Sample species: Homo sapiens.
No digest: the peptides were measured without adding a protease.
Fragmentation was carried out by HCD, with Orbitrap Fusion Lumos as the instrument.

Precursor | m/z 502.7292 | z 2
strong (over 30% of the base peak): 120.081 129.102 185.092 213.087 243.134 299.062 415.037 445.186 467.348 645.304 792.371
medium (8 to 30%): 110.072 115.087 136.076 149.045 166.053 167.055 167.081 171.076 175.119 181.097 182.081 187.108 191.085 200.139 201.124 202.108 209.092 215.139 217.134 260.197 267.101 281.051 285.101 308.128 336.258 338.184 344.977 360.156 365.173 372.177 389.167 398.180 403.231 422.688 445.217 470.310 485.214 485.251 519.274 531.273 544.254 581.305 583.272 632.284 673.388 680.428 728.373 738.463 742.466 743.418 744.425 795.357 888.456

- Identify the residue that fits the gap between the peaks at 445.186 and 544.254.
  Peak-to-peak difference 99.068; matches valine (V), residue mass 99.068.

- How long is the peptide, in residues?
  9 amino acid residues.

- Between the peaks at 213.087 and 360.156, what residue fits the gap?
  They sit 147.069 apart, and that matches phenylalanine (F) (residue mass 147.068).

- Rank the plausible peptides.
  DPFTVHM[Oxidation]AA (99%)

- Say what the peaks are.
  110.07 = immonium H; 120.08 = immonium F; 185.09 = a2; 213.09 = b2; 308.13 = y3; 338.18 = int(TVH); 360.16 = b3; 422.69 = b7++; 445.19 = y4; 445.22 = y8++; 485.25 = int(FTVH); 544.25 = y5; 581.31 = y6-CH4SO; 645.30 = y6; 728.37 = y7-CH4SO; 792.37 = y7

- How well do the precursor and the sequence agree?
  With a calculated m/z of 502.7289, the error comes to +0.5 ppm.

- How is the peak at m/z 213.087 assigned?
  You are looking at b2 at m/z 213.087, which corresponds to the first 2 residues (DP), charge 1+.

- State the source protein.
  V-type proton ATPase subunit H (ATP6V1H, Q9UI12), residues 134 to 142.